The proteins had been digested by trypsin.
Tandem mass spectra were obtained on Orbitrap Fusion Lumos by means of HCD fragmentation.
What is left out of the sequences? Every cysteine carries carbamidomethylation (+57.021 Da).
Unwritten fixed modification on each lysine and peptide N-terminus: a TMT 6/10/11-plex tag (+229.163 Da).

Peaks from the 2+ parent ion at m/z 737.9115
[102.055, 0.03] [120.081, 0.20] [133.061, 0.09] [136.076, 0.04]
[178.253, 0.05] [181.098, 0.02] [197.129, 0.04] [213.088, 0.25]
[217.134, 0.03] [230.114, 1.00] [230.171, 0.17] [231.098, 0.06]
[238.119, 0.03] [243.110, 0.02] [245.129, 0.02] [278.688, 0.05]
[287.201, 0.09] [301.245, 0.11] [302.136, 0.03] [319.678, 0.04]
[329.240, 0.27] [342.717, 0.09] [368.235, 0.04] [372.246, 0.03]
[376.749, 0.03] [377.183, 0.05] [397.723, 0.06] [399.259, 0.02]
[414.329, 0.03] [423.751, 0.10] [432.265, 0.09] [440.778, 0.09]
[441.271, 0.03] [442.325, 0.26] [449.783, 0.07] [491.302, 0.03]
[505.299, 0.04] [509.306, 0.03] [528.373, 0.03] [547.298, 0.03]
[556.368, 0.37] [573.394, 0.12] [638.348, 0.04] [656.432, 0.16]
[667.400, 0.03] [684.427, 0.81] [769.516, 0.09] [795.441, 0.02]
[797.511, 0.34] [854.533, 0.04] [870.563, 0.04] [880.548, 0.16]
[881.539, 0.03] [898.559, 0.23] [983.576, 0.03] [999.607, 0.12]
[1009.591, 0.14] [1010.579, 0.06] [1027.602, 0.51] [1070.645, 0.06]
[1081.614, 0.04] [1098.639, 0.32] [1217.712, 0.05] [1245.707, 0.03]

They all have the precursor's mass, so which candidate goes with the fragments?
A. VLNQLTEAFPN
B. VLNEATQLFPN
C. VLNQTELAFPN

A
How many b and y ions does each candidate match? 12 for A, 8 for B and 10 for C.

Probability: 0.99
Ion assignments: 102.055 -> Imm-E, 120.081 -> Imm-F, 133.061 -> y1, 213.088 -> y2-NH3, 217.134 -> int FP-CO, 230.114 -> y2, 230.171 -> intact tag, 231.098 -> int TE, 243.110 -> int NQ, 245.129 -> int FP, 301.245 -> a1, 302.136 -> int TEA, 329.240 -> b1, 377.183 -> y3, 414.329 -> a2, 442.325 -> b2, 528.373 -> a3, 556.368 -> b3, 656.432 -> a4, 667.400 -> b4-NH3, 684.427 -> b4, 769.516 -> a5, 797.511 -> b5, 870.563 -> a6, 880.548 -> b6-H2O, 881.539 -> b6-NH3, 898.559 -> b6, 999.607 -> a7, 1009.591 -> b7-H2O, 1010.579 -> b7-NH3, 1027.602 -> b7, 1070.645 -> a8, 1081.614 -> b8-NH3, 1098.639 -> b8, 1217.712 -> a9, 1245.707 -> b9